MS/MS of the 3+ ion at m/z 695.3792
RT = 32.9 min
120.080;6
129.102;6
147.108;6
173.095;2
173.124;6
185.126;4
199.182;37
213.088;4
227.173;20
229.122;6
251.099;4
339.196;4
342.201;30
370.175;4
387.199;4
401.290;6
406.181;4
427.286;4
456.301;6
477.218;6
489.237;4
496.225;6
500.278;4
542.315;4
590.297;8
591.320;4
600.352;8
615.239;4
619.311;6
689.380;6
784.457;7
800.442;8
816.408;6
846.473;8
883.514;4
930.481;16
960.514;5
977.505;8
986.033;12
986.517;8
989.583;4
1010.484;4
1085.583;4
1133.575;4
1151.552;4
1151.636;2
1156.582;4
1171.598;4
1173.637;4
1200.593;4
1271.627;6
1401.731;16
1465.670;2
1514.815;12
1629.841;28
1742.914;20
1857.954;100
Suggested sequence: LLDIDLIDEETRQELLR
Probability: 0.99
Modifications: none | Precursor mass error: -0.2 ppm | Matched intensity: 59% | Backbone bonds with an ion: 8 of 16 | Neutral mass: 2083.116 Da
Fragment ions:
120.080;6 unknown
129.102;6 unknown
147.108;6 unknown
173.095;2 unknown
173.124;6 unknown
185.126;4 unknown
199.182;37 a2+
213.088;4 unknown
227.173;20 b2+
229.122;6 unknown
251.099;4 unknown
339.196;4 unknown
342.201;30 b3+
370.175;4 unknown
387.199;4 int. ETR
401.290;6 y3+
406.181;4 unknown
427.286;4 unknown
456.301;6 unknown
477.218;6 unknown
489.237;4 unknown
496.225;6 unknown
500.278;4 unknown
542.315;4 unknown
590.297;8 unknown
591.320;4 unknown
600.352;8 unknown
615.239;4 unknown
619.311;6 unknown
689.380;6 p-H2O+++
784.457;7 unknown
800.442;8 unknown
816.408;6 unknown
846.473;8 unknown
883.514;4 unknown
930.481;16 unknown
960.514;5 unknown
977.505;8 y16-NH3++
986.033;12 y16++
986.517;8 unknown
989.583;4 unknown
1010.484;4 unknown
1085.583;4 unknown
1133.575;4 unknown
1151.552;4 unknown
1151.636;2 unknown
1156.582;4 y9-NH3+
1171.598;4 unknown
1173.637;4 y9+
1200.593;4 unknown
1271.627;6 y10-NH3+
1401.731;16 y11+
1465.670;2 unknown
1514.815;12 y12+
1629.841;28 y13+
1742.914;20 y14+
1857.954;100 y15+

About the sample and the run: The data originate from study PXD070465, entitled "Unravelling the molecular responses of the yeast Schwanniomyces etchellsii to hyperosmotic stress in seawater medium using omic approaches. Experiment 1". Experimental condition: organism: Schwanniomyces etchellsii; strain: CECT 11406; material: yeast cells. The digest was prepared with trypsin. MS instrument: TripleTOF 6600+.